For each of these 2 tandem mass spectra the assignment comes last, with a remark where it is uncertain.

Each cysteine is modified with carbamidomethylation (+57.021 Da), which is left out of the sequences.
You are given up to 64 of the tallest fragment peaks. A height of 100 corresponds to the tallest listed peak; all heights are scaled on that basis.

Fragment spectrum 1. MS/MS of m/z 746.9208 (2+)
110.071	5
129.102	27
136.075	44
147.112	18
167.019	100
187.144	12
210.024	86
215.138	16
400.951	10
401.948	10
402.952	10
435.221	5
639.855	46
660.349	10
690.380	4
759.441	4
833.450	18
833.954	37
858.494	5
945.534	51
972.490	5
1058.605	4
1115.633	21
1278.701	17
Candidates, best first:
1) LTYGLSVQQDKIK - uncertain
2) LTYGLSVQQDKLK - uncertain
Mass alone cannot separate the I and L versions.
Precursor neutral mass: 1491.827 Da
Labelled peaks (top candidate): 129.102 is y(1)-H2O | 136.075 is imm(Y) | 147.112 is y(1) | 187.144 is a(2) | 215.138 is b(2) | 435.221 is b(4) | 639.855 is y(11) 2+ | 690.380 is y(12) 2+ | 759.441 is y(6) | 858.494 is y(7) | 945.534 is y(8) | 1058.605 is y(9) | 1115.633 is y(10) | 1278.701 is y(11)

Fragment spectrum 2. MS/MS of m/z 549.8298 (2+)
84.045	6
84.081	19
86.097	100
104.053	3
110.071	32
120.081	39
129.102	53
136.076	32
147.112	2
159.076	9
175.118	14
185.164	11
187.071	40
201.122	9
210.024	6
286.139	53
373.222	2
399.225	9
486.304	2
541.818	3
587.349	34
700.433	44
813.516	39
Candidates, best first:
1) DAVIITLTPR - uncertain
2) DAVILTLTPR - uncertain
Mass alone cannot separate the I and L versions.
Precursor neutral mass: 1097.645 Da
Labelled peaks (top candidate): 86.097 is imm(L/I) | 159.076 is a(2) | 175.118 is y(1) | 187.071 is b(2) | 286.139 is b(3) | 373.222 is y(3) | 399.225 is b(4) | 486.304 is y(4) | 587.349 is y(5) | 700.433 is y(6) | 813.516 is y(7)

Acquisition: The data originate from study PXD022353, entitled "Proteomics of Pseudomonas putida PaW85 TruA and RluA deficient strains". Species: Pseudomonas putida KT2440. Protein digestion was performed with trypsin. Recorded on LTQ Orbitrap XL.